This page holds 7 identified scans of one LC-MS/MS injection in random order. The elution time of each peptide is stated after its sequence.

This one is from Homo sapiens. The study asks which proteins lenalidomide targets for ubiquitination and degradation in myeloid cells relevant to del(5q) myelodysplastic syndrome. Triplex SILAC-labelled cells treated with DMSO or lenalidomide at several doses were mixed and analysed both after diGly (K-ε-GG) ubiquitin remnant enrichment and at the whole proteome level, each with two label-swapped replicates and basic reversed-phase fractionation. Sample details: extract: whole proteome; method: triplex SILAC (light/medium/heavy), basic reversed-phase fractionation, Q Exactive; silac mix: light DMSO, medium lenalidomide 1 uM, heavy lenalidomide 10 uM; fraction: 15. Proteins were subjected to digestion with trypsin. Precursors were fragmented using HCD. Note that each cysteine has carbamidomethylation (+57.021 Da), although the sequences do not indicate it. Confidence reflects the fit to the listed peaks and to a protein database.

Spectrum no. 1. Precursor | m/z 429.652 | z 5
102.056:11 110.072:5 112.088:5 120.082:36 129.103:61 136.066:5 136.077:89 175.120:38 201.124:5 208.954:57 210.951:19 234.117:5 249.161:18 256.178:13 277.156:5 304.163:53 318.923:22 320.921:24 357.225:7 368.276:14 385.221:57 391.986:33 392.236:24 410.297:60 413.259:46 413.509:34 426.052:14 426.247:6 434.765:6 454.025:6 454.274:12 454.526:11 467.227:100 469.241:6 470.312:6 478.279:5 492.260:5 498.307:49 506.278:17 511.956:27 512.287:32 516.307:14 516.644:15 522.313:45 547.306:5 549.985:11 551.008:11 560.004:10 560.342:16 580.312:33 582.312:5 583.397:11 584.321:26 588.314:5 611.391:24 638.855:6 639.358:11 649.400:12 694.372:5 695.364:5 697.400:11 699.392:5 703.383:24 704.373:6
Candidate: RVELLKELSRKPDIYER
Chance of being right: 99%
Peaks accounted for: imm(E) (102.06) | imm(R-NH3) (112.09) | b2-NH3²⁺ (120.08) | imm(Y) (136.08) | y1 (175.12) | internal LS (201.12) | y3²⁺ (234.12) | internal IY-CO (249.16) | b2 (256.18) | internal IY (277.16) | y2 (304.16) | a3 (357.23) | b3 (385.22) | precursor-H2O⁵⁺ (426.05) | b7²⁺ (434.77) | y3 (467.23) | a4 (470.31) | b4 (498.31) | y12³⁺ (511.96) | y12³⁺ iso1 (512.29) | b13³⁺ (522.31) | b14³⁺ (560.00) | b14³⁺ iso1 (560.34) | y4 (580.31) | y9²⁺ (582.31) | a5 (583.40) | b5 (611.39) | y10²⁺ (638.86) | y11-H2O²⁺ (694.37) | y11²⁺ (703.38)
Elution time: 47.2 minutes

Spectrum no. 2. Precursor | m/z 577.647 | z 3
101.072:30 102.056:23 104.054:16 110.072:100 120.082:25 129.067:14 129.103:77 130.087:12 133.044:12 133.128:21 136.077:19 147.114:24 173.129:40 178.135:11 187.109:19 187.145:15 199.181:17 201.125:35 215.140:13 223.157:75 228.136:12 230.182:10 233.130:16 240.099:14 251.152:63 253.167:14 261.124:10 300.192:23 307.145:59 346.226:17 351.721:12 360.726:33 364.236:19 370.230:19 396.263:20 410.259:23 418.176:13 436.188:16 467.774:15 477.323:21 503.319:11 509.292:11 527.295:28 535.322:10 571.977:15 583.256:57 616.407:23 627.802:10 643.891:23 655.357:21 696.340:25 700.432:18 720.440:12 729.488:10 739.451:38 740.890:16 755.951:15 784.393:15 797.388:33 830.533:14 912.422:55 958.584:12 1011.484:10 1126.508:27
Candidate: HILLKDVDTIFECK
Chance of being right: 99%
Peaks accounted for: imm(E) (102.06) | imm(H) (110.07) | imm(F) (120.08) | y1-H2O (129.10) | y1-NH3 (130.09) | imm(C(cam)) (133.04) | y1 (147.11) | internal TI-CO (187.15) | internal TI (215.14) | a2 (223.16) | b2 (251.15) | y2 (307.15) | b3-H2O (346.23) | b6-H2O²⁺ (351.72) | b6²⁺ (360.73) | b3 (364.24) | b7²⁺ (410.26) | y3-H2O (418.18) | y3 (436.19) | b8²⁺ (467.77) | b4 (477.32) | b9-H2O²⁺ (509.29) | y4 (583.26) | y10²⁺ (627.80) | y5 (696.34) | b6 (720.44) | y12²⁺ (740.89) | b13-NH3²⁺ (784.39) | y6 (797.39) | y7 (912.42) | y8 (1011.48) | y9 (1126.51)
Apparently also in the isolation window: IREQQEQLSLQQTIIDKLK, 4+, precursor 578.58. Ions: y4 (503.32) | b4 (527.30) | y5 (616.41) | b5 (655.36) | y6 (729.49) | y7 (830.53)
Elution time: 65.1 minutes

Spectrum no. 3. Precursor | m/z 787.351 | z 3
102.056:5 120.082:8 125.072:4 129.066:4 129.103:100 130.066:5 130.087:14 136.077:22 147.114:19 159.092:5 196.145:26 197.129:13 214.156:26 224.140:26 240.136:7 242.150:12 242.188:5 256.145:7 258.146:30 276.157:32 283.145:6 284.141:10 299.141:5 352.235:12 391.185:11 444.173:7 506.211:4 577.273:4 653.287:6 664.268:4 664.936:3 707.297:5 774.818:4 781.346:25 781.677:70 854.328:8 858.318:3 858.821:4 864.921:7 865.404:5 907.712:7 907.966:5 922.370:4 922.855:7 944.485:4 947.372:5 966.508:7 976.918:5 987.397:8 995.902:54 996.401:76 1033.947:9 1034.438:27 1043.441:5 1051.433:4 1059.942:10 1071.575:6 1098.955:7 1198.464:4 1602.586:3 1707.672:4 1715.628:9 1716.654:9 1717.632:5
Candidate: QLKPWCWYCNRDFDDEK
Chance of being right: 99%
Peaks accounted for: imm(E) (102.06) | imm(F) (120.08) | y1-H2O (129.10) | y2-NH3²⁺ (130.07) | y1-NH3 (130.09) | imm(Y) (136.08) | y1 (147.11) | imm(W) (159.09) | a2 (214.16) | b2-H2O (224.14) | b2 (242.15) | internal LK (242.19) | internal PW-CO (256.15) | y2-H2O (258.15) | y2 (276.16) | internal PW (284.14) | b3-H2O (352.24) | y3 (391.19) | internal PWC (444.17) | y4 (506.21) | y5 (653.29) | y14³⁺ (664.27) | precursor-H2O³⁺ (781.35) | precursor-NH3³⁺ (781.68) | y12²⁺ (854.33) | y13²⁺ (947.37) | b14-NH3²⁺ (976.92) | y14-NH3²⁺ (987.40) | y14²⁺ (995.90) | y14²⁺ iso1 (996.40) | b15-H2O²⁺ (1033.95) | b15-NH3²⁺ (1034.44) | y15-NH3²⁺ (1051.43) | y15²⁺ (1059.94) | b16-NH3²⁺ (1098.96) | y9 (1198.46) | y12 (1707.67)
Elution time: 58.0 minutes

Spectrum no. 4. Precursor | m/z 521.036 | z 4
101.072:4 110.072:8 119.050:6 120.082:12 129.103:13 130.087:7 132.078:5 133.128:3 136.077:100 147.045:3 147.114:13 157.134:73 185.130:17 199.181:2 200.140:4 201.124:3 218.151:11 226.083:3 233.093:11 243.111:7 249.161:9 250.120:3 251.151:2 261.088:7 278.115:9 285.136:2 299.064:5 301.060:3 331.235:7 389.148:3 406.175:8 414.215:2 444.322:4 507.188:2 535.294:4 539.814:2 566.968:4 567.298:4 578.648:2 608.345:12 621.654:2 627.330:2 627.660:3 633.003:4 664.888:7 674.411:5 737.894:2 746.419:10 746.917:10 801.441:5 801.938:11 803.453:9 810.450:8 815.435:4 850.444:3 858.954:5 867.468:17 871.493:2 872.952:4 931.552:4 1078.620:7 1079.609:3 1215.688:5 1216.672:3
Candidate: ALYNQYIHFKETEILAK
Chance of being right: 99%
Peaks accounted for: imm(Q) (101.07) | imm(H) (110.07) | imm(F) (120.08) | y1-H2O (129.10) | y1-NH3 (130.09) | imm(Y) (136.08) | y1 (147.11) | a2 (157.13) | b2 (185.13) | y2-H2O (200.14) | y2-NH3 (201.12) | y2 (218.15) | internal NQ (243.11) | internal YN-CO (250.12) | internal IH (251.15) | internal YN (278.12) | internal HF (285.14) | y3 (331.24) | internal YNQ (406.18) | internal YIH (414.22) | y4 (444.32) | y9²⁺ (539.81) | y14³⁺ (578.65) | y10²⁺ (608.35) | y15³⁺ (633.00) | y11²⁺ (664.89) | y6 (674.41) | y12²⁺ (746.42) | y12²⁺ iso1 (746.92) | y13-H2O²⁺ (801.44) | y13-NH3²⁺ (801.94) | y7 (803.45) | y13²⁺ (810.45) | y14-NH3²⁺ (858.95) | y14²⁺ (867.47) | y8 (931.55) | y9 (1078.62) | y10 (1215.69)
Elution time: 62.4 minutes

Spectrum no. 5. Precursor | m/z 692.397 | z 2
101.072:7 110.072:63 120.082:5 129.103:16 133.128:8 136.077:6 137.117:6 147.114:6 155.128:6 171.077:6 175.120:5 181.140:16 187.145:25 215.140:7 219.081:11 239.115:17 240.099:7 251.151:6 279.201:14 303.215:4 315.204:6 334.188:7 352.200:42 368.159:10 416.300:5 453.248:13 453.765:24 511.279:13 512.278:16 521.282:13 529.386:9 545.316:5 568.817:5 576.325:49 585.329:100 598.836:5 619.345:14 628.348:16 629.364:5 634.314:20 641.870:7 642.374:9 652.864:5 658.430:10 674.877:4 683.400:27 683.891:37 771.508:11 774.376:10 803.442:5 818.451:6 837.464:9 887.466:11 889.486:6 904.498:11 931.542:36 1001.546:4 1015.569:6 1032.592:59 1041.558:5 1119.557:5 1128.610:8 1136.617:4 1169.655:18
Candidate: TLHTCLELLRK
Chance of being right: 99%
Peaks accounted for: imm(H) (110.07) | y1-H2O (129.10) | y1 (147.11) | a2 (187.15) | b2 (215.14) | internal HT (239.12) | internal LH (251.15) | y2 (303.22) | b3-H2O (334.19) | b3 (352.20) | y3 (416.30) | b4 (453.25) | y4 (529.39) | y9-H2O²⁺ (576.33) | y9²⁺ (585.33) | b10²⁺ (619.35) | y10²⁺ (641.87) | y10²⁺ iso1 (642.37) | y5 (658.43) | y6 (771.51) | y7 (931.54) | y8-NH3 (1015.57) | y8 (1032.59) | y9 (1169.66)
Elution time: 41.7 minutes

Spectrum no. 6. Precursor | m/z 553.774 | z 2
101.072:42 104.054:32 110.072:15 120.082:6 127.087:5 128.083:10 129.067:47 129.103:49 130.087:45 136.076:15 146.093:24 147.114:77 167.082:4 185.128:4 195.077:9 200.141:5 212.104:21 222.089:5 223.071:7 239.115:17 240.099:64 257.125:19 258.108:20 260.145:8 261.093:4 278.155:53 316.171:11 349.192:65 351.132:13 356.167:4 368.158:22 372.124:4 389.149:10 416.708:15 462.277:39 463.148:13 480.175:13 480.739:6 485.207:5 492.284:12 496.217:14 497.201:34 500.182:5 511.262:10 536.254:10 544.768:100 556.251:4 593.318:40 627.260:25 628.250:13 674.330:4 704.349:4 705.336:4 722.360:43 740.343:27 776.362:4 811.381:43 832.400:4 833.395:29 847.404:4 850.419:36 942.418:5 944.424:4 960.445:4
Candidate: QQQEMLAMK
Chance of being right: 99%
Peaks accounted for: a1 (101.07) | imm(M) (104.05) | y1-H2O (129.10) | y1-NH3 (130.09) | y1 (147.11) | internal LA (185.13) | b2-H2O (239.12) | b2-NH3 (240.10) | b2 (257.13) | internal QE (258.11) | y2-H2O (260.15) | internal EM (261.09) | y2 (278.16) | internal MLA (316.17) | y3 (349.19) | b3-NH3 (368.16) | internal QEM (389.15) | y7-H2O²⁺ (416.71) | y4 (462.28) | y8-H2O²⁺ (480.74) | b4-H2O (496.22) | b4-NH3 (497.20) | precursor-H2O²⁺ (544.77) | y5 (593.32) | b5-H2O (627.26) | y6-H2O (704.35) | y6-NH3 (705.34) | y6 (722.36) | b6-H2O (740.34) | b7-H2O (811.38) | y7-NH3 (833.40) | y7 (850.42) | b8-H2O (942.42)
Elution time: 33.0 minutes

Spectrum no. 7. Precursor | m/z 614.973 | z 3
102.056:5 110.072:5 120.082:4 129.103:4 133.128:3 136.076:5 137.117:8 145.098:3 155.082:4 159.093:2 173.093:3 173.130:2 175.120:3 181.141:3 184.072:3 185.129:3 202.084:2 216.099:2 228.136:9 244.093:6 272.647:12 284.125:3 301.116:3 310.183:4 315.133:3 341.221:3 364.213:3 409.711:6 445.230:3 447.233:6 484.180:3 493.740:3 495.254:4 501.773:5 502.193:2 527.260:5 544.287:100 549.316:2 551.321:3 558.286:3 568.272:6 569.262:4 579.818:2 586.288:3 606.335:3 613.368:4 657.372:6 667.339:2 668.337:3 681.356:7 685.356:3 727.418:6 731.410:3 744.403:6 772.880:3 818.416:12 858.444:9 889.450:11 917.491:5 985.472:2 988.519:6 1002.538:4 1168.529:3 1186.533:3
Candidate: ATENGLVNGENSIPNGTR
Chance of being right: 99%
Peaks accounted for: imm(E) (102.06) | a2 (145.10) | b2-H2O (155.08) | b2 (173.09) | y1 (175.12) | internal NS-H2O (184.07) | internal NS (202.08) | internal EN-CO (216.10) | internal EN (244.09) | y5²⁺ (272.65) | b3-H2O (284.13) | internal ENG (301.12) | y4 (447.23) | y5-NH3 (527.26) | y5 (544.29) | b6-H2O (568.27) | b6-NH3 (569.26) | b6 (586.29) | y6 (657.37) | b7-H2O (667.34) | b7 (685.36) | y7 (744.40) | y8 (858.44) | b10 (985.47) | b12-H2O (1168.53) | b12 (1186.53)
Elution time: 39.6 minutes